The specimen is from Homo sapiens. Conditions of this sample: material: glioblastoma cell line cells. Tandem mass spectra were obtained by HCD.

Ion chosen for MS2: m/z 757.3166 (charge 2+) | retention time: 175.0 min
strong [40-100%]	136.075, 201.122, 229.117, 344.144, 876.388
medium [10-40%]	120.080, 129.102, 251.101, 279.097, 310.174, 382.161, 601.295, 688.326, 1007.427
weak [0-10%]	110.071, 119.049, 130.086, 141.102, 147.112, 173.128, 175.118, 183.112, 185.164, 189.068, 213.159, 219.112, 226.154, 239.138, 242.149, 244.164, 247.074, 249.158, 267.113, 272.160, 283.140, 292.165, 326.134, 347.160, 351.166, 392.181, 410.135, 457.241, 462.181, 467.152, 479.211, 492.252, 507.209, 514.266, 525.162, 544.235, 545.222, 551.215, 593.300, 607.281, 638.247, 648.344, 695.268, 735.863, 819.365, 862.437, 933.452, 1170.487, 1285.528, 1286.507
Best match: DLDYMGMSSGFYK, confident, 99%
Molecular formula: C67H96N14O22S2; Precursor mass error: -5.2 ppm; Share of listed intensity explained: 78%; Cleavages seen: 11 of 12; Protein: Tryptophan--tRNA ligase, cytoplasmic (WARS1, P23381); Protein's organism: Homo sapiens; Observed mass: 1512.619 Da; Order not fixed by the main ion series: D1-L2
Assignments:
- 147.112: y1
- 310.174: y2
- 457.241: y3
- 514.266: y4
- 601.295: y5
- 688.326: y6
- 819.365: y7
- 876.388: y8
- 1007.427: y9
- 1170.487: y10
- 1285.528: y11
- 229.117: b2
- 344.144: b3
- 507.209: b4
- 638.247: b5
- 695.268: b6
- 129.102: y1-H2O
- 130.086: y1-NH3
- 292.165: y2-H2O
- 326.134: b3-H2O
- 201.122: a2
- 479.211: a4
- 189.068: internal MG
- 251.101: internal DY-CO
- 279.097: internal DY
- 392.181: internal LDY
- 410.135: internal DYM
- 120.080: Imm-F
- 136.075: Imm-Y